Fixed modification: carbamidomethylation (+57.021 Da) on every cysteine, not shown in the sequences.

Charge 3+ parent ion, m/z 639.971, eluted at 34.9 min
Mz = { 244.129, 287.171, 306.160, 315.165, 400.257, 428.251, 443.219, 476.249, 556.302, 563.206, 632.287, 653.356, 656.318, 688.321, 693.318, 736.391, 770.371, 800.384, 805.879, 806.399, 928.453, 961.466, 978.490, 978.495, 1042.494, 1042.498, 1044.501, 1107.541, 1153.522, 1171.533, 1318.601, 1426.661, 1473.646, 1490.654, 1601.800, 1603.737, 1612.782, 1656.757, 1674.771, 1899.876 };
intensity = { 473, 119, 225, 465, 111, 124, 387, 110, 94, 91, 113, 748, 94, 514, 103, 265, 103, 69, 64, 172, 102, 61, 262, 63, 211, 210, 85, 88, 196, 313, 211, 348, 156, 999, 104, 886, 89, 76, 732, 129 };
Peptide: SGVAIN[+0.9840]GFEGGQM[+15.9949]PLHMR (confidence 99%)
PTMs: deamidation on N6 and oxidation on M13
Calculated monoisotopic mass: 1916.8873 Da
Matched intensity: 81%
Cleavages seen: 13 of 17
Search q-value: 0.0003
Protein match: Large ribosomal subunit protein uL15 (rplO, B8H4F3)
Protein's organism: Caulobacter vibrioides
Residues whose order the peaks leave open: S1-V3, M17-R18
Assigned peaks: 306.160 y2+ | 443.219 y3+ | 556.302 y4+ | 653.356 y5+ | 800.384 y6+ | 928.453 y7+ | 1042.494 y9+ | 1171.533 y10+ | 1318.601 y11+ | 688.321 y12++ | 1490.654 y13+ | 1603.737 y14+ | 1674.771 y15+ | 244.129 b3+ | 315.165 b4+ | 428.251 b5+ | 736.391 y6-CH4SO+ | 978.495 y9-CH4SO+ | 1107.541 y10-CH4SO+ | 1153.522 y10-H2O+ | 656.318 y12-CH4SO++ | 1426.661 y13-CH4SO+ | 1656.757 y15-H2O+ | 287.171 a4+ | 400.257 a5+

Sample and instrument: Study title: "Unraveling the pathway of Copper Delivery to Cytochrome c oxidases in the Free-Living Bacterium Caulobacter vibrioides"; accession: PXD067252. The sample was obtained from Caulobacter vibrioides NA1000. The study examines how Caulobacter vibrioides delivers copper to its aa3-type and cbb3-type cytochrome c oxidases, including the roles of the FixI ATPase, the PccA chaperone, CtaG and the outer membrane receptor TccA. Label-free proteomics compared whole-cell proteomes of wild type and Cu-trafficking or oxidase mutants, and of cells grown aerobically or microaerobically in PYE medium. Washed cell pellets lysed by pressure disruption with 0.01% SDS; FASP with DTT/iodoacetamide and overnight trypsin digestion; nanoElute C18 25 cm nano-LC coupled to timsTOF Pro, DDA-PASEF, Mascot search. Conditions of this sample: strain: NA1000; material: whole cells. Digestion: trypsin. Note that the instrument was timsTOF Pro.